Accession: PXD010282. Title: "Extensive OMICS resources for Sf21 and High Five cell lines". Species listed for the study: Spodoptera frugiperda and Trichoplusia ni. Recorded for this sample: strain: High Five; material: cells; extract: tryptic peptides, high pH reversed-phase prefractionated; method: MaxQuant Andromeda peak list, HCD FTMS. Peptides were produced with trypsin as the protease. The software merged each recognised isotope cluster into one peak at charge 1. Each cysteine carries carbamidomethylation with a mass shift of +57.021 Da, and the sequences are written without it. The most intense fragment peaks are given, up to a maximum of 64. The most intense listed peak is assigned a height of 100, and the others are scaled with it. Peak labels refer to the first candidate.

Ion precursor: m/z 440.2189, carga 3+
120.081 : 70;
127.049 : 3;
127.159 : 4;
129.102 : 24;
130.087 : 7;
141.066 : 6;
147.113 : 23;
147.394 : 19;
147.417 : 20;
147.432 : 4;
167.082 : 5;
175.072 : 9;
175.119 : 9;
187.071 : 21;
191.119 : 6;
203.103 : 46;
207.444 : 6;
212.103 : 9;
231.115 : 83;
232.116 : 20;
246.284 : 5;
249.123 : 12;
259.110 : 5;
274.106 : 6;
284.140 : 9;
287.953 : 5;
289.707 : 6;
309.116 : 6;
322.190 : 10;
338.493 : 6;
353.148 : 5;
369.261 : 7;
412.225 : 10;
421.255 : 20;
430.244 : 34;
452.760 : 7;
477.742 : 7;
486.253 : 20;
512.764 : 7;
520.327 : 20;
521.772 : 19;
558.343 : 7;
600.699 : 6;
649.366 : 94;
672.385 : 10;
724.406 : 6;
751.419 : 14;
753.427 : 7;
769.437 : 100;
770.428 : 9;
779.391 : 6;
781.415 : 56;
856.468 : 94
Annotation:
mz,ion
147.113,y1 +K
430.244,y3 +PW
558.343,y4 +K
672.385,y5 +N
769.437,y6 +P
856.468,y7 +S
486.253,y8++ +D
521.772,y9++ +A
129.102,y1-H2O
130.087,y1-NH3
477.742,y8-NH3++
512.764,y9-H2O++
259.110,b2-H2O
249.123,a2
187.071,internal AD
212.103,internal PN
274.106,internal ADS
284.140,internal PW
120.081,Imm-F
Assignment: EFADSPNKPWK
Confidence: almost certain
Modifications: none
Elemental formula: C61H87N15O18
Calculated mass: 1317.6354 Da
Precursor mass error: -0.4 ppm
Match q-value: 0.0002
Protein's organism: Trichoplusia ni
Precursor neutral mass: 1317.635 Da
Order not shown by the fragments: E1-F2, P9-W10